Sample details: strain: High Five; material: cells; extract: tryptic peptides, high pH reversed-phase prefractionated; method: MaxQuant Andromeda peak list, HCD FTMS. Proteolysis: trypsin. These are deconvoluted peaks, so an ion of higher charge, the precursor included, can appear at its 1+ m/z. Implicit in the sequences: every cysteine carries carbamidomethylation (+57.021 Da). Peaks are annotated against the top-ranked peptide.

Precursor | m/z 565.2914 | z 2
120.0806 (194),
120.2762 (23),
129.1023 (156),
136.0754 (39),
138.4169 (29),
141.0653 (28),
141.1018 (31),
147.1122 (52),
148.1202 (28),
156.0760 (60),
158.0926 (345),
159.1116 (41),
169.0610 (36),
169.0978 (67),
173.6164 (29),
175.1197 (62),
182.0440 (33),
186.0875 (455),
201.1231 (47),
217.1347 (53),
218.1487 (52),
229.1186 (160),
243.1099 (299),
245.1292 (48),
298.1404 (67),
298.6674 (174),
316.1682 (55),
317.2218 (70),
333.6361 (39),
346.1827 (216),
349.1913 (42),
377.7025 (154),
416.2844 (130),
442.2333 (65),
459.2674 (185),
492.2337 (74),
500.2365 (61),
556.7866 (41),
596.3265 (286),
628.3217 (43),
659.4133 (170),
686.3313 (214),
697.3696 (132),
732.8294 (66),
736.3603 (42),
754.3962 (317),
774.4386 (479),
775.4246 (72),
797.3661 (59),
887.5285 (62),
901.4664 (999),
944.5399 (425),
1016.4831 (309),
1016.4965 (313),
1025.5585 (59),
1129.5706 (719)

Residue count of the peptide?
Length: 10 residues.

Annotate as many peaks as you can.
175.1197 [y1 +R], 346.1827 [y3 +NG], 459.2674 [y4 +I], 596.3265 [y5 +H], 298.6674 [y5++], 697.3696 [y6 +T], 349.1913 [y6++], 754.3962 [y7 +G], 377.7025 [y7++], 901.4664 [y8 +F], 1016.4965 [y9 +D], 229.1186 [b2 +ID], 158.0926 [y1-NH3], 500.2365 [y9-NH3++], 201.1231 [a2], 1129.5706 [precursor], 120.0806 [imm. F]

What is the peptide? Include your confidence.
1. IDFGTHINGR - 0.99

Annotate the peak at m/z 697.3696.
You are looking at y6 at m/z 697.3696, which corresponds to the last 6 residues (THINGR), charge 1+.

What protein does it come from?
Methionine aminopeptidase 2 (LOC126911968, A0A9R0E1T7, Spodoptera frugiperda), residues 242 to 251; it is shared, with other genes numbering 2.